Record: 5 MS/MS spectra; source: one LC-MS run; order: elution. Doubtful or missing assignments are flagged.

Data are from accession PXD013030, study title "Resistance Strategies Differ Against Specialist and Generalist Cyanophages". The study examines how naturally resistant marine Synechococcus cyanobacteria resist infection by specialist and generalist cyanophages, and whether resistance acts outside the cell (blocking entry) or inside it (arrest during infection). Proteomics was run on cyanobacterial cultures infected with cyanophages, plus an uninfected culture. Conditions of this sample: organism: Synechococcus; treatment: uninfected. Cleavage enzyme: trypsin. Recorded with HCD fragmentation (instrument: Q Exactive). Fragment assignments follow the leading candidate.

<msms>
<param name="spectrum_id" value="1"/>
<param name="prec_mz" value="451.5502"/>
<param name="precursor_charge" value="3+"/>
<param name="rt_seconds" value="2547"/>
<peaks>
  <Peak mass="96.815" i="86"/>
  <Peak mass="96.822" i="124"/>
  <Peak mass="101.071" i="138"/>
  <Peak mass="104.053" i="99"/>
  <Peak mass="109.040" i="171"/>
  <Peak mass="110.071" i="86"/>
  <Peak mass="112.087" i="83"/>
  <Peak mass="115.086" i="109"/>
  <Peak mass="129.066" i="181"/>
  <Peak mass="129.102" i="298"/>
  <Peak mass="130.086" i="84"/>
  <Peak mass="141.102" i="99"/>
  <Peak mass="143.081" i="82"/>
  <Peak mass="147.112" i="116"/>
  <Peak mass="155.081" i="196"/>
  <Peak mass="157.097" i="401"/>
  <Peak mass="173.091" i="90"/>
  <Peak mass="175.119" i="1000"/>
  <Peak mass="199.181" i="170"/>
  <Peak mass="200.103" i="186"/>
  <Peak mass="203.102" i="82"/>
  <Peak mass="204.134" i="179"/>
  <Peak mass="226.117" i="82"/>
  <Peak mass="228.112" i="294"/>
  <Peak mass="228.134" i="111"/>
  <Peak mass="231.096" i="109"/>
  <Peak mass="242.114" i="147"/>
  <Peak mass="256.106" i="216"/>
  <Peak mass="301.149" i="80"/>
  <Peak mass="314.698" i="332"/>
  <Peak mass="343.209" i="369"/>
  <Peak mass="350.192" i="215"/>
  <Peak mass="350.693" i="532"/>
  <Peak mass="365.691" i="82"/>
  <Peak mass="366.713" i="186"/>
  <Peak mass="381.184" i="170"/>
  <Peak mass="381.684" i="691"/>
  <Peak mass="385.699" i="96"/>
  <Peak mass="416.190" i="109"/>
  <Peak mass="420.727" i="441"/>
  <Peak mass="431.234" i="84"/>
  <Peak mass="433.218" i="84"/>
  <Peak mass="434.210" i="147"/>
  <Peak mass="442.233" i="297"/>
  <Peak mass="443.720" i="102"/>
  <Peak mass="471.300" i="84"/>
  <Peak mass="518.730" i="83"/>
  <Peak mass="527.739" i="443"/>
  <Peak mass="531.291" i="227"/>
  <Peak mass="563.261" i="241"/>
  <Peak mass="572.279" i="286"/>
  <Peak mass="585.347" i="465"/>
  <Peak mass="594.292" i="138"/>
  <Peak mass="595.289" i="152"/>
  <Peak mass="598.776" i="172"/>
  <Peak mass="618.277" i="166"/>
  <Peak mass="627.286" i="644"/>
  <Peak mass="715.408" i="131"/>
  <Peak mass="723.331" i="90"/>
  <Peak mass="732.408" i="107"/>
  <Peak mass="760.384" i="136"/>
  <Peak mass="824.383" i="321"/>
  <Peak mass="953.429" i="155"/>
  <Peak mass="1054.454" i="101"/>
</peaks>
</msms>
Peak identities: 147.112 (y1 +K), 594.292 (y4 +M[Oxidation]KD[Carbamidomethyl]), 723.331 (y5 +E), 824.383 (y6 +T), 953.429 (y7 +E), 527.739 (y8(2+) +T), 563.261 (y9(2+) +A), 598.776 (y10(2+) +A), 627.286 (y11(2+) +G), 157.097 (b2 +VG), 228.134 (b3 +A), 130.086 (y1-NH3), 301.149 (y2-H2O), 760.384 (y6-CH4SO), 518.730 (y8-H2O(2+)), 595.289 (y11-CH4SO(2+)), 618.277 (y11-H2O(2+)), 129.102 (a2), 200.103 (GAA internal), 104.053 (imm(M))
Peptide: VGAATETEM[Oxidation]KD[Carbamidomethyl]K
Assignment confidence: low
Not ruled out: VGAATETEM[Oxidation]K[Carbamidomethyl]DK (very low)
Too few site-determining ions to place the modification firmly.
Observed mass: 1351.629 Da

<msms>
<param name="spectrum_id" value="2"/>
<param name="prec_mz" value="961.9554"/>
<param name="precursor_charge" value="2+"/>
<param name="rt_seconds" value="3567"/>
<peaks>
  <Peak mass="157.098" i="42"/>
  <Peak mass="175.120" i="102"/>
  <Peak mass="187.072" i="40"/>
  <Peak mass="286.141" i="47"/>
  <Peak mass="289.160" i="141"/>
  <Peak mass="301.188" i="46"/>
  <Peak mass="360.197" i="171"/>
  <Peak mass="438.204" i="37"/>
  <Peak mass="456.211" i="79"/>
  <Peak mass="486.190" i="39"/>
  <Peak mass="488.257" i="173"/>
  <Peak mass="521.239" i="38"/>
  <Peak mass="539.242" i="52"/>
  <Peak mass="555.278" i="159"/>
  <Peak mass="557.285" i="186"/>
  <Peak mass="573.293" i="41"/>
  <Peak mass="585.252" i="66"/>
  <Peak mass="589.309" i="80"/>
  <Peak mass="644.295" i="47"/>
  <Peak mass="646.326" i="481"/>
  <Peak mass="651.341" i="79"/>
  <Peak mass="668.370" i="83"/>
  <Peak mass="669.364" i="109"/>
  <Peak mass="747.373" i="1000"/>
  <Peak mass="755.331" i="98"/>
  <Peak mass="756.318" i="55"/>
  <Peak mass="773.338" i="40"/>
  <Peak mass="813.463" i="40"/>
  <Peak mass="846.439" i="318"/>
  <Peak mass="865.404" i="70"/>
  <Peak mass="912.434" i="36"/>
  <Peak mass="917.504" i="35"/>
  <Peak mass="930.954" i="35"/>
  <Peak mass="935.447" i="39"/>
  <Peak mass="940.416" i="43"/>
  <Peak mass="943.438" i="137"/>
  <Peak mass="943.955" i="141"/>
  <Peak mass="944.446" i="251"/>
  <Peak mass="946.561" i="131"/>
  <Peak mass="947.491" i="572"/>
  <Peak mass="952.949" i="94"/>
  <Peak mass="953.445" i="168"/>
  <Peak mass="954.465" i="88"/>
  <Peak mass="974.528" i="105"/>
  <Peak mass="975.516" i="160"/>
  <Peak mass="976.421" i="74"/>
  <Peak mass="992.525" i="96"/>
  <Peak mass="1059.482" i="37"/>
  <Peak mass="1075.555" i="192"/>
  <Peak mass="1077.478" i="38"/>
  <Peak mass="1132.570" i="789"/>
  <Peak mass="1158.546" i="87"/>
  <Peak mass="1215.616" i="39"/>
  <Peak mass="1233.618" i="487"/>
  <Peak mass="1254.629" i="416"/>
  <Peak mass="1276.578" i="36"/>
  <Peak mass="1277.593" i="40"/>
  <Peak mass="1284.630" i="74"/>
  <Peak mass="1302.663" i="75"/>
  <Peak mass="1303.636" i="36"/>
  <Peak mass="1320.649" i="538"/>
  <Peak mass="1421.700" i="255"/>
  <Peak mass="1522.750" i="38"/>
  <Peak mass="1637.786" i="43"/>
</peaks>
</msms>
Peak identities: 175.120 (y1 +R), 289.160 (y2 +N), 360.197 (y3 +A), 488.257 (y4 +Q), 589.309 (y5 +T), 646.326 (y6 +G), 747.373 (y7 +T), 846.439 (y8 +V), 947.491 (y9 +T), 1075.555 (y10 +Q), 1132.570 (y11 +G), 1233.618 (y12 +T), 1320.649 (y13 +S), 1421.700 (y14 +T), 1522.750 (y15 +T), 1637.786 (y16 +S[Formyl]), 912.434 (y18(2+) +GE), 157.098 (b2 +VG), 286.141 (b3 +E), 976.421 (b10), 1077.478 (b11 +T), 1277.593 (b13 +VT), 1215.616 (y12-H2O), 1302.663 (y13-H2O), 1303.636 (y13-NH3), 585.252 (b6-H2O), 773.338 (b8-H2O), 1158.546 (b12-H2O), 952.949 (prec-H2O(2+)), 953.445 (prec-NH3(2+)), 187.072 (GE internal)
Peptide: VGES[Formyl]TTSTGQTVTGTQANR
Assignment confidence: fairly high
Not ruled out: VGEST[Formyl]TSTGQTVTGTQANR (very low)
Too few site-determining ions to place the modification firmly.
Elemental formula: C75H127N25O34 | Cleavages seen: 18 of 18 | Observed mass: 1921.896 Da

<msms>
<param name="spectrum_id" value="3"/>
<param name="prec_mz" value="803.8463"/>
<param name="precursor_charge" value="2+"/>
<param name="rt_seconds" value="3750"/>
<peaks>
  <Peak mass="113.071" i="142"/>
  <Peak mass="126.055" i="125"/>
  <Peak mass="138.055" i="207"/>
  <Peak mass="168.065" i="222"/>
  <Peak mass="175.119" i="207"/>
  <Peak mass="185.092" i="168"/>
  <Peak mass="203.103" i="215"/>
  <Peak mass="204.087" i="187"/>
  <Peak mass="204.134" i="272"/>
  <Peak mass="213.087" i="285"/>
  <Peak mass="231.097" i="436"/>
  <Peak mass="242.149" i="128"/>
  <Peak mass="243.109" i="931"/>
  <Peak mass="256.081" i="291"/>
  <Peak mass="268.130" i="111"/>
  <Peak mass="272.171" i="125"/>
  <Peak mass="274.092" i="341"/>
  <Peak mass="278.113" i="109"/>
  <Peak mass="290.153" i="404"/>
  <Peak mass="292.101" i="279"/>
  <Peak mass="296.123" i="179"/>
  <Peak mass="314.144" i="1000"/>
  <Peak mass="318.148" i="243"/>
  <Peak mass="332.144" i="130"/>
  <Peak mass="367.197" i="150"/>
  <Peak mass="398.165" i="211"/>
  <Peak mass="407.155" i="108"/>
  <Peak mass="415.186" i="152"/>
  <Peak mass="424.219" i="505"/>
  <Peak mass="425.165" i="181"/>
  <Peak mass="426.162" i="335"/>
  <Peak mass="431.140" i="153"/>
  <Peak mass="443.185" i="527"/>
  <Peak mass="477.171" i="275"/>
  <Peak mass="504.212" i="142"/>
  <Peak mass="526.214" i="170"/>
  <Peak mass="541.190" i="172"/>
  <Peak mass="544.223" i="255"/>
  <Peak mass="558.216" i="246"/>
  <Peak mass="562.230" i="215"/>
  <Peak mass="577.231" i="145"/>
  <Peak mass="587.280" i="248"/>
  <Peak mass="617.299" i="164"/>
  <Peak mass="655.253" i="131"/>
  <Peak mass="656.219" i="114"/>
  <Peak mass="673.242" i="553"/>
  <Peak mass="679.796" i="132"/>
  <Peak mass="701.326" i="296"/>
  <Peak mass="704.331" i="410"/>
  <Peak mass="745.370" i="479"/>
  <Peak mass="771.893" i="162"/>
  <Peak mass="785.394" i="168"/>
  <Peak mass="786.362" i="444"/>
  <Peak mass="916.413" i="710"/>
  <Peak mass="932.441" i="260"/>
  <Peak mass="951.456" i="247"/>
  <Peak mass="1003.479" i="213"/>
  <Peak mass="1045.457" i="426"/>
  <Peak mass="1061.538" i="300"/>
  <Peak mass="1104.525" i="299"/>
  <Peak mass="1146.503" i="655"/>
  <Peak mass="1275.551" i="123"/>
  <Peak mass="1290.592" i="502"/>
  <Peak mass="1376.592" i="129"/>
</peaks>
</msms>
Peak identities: -
Peptide: no reliable match
Observed mass: 1605.678 Da

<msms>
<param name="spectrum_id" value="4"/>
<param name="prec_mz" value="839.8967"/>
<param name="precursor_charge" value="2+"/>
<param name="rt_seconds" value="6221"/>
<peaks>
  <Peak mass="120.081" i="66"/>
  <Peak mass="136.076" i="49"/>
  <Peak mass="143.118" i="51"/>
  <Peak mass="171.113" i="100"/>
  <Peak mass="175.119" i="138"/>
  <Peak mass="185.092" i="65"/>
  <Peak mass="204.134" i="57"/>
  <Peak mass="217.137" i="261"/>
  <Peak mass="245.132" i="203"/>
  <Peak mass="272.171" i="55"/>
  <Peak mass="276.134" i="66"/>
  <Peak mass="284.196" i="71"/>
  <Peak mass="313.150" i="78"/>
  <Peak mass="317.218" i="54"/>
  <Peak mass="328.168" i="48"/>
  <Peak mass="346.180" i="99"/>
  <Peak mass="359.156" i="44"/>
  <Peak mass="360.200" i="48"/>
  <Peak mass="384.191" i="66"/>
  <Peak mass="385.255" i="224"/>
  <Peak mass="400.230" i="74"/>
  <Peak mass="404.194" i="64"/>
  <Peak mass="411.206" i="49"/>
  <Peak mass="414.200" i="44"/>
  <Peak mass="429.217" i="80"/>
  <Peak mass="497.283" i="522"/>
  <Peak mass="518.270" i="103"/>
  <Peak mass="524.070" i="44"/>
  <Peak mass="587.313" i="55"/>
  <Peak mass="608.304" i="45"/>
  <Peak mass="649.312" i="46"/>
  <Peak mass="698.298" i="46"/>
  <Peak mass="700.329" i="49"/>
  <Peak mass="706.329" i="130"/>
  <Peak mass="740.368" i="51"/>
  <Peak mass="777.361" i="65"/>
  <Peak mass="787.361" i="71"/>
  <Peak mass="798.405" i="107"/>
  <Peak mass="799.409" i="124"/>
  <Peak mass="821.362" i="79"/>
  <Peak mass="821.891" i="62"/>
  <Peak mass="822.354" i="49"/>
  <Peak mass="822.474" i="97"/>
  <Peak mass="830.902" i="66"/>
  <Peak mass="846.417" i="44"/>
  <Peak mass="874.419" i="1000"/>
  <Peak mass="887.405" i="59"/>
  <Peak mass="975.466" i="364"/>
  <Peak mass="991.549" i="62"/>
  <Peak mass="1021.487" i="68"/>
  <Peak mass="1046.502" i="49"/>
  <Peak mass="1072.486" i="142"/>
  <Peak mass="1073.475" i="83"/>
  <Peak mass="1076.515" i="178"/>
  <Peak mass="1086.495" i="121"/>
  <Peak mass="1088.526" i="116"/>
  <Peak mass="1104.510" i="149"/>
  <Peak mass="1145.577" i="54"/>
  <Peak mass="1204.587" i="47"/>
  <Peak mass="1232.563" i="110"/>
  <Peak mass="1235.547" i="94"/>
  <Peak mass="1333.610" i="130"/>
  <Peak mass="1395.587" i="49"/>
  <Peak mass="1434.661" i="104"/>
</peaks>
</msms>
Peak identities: 175.119 (y1 +R), 360.200 (y3 +AN), 518.270 (y5 +SA), 649.312 (y6 +M), 706.329 (y7 +G), 777.361 (y8 +A), 874.419 (y9 +P), 975.466 (y10 +T), 1104.510 (y11 +T[Formyl]), 1232.563 (y12 +Q), 1333.610 (y13 +T), 1434.661 (y14 +T), 245.132 (b2 +ML), 346.180 (b3 +T), 1086.495 (y11-H2O), 328.168 (b3-H2O), 429.217 (b4-H2O), 787.361 (b7-H2O), 217.137 (a2), 359.156 (TQT[Formyl] internal)
Peptide: MLTTQT[Formyl]TPAGMSAANR
Assignment confidence: fairly high
Elemental formula: C67H115N21O25S2 | Cleavages seen: 12 of 15 | Observed mass: 1677.779 Da

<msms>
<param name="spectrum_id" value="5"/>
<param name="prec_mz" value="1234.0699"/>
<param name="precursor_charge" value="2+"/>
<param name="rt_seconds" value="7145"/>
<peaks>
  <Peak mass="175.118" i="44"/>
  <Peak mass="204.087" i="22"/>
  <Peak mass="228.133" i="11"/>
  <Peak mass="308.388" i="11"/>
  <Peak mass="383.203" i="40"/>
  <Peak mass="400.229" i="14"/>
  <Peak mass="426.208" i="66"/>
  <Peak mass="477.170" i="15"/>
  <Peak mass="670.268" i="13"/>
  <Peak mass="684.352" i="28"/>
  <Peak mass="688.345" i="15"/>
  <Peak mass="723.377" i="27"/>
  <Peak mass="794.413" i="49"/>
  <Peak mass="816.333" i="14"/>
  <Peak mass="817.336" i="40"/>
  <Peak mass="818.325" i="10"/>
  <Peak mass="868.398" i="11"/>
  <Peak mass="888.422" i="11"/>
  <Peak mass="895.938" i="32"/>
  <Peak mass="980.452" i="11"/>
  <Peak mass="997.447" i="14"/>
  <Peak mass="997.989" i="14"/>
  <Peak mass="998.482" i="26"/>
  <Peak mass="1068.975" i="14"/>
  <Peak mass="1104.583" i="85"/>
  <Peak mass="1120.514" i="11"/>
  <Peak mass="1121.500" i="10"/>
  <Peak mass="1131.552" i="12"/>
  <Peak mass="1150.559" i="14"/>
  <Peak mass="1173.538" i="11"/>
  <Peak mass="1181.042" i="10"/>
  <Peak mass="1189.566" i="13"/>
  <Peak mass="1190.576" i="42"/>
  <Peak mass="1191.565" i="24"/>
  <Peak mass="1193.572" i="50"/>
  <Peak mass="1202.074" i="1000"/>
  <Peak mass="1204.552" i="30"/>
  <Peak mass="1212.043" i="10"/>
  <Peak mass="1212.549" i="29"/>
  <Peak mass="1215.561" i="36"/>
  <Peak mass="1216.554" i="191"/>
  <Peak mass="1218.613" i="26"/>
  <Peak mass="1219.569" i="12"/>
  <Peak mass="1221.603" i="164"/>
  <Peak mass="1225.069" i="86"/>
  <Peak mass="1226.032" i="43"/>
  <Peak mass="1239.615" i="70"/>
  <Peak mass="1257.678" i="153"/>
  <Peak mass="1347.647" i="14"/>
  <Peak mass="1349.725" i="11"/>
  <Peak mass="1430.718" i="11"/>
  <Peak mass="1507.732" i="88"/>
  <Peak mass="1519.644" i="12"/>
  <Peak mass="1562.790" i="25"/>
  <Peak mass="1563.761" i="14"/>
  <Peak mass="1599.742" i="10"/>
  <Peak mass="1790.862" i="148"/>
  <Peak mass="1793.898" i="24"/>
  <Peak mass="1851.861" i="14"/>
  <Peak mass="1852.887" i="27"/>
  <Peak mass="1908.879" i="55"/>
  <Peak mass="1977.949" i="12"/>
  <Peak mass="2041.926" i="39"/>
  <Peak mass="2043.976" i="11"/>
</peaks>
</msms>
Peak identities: 175.118 (y1 +R), 868.398 (y7), 997.447 (y8 +E), 2041.926 (y19), 426.208 (b3 +[Carbamidomethyl]-RPD), 1599.742 (b15), 1202.074 (prec-CH4SO(2+)), 1225.069 (prec-H2O(2+))
Peptide: [Carbamidomethyl]-RPDVISPGGNAYGEEM[Oxidation]TATC[Carbamidomethyl]LR
Assignment confidence: very low
Not ruled out: RPD[Carbamidomethyl]VISPGGNAYGEEM[Oxidation]TATC[Carbamidomethyl]LR (very low)
Too few site-determining ions to place the modification firmly.
Observed mass: 2466.125 Da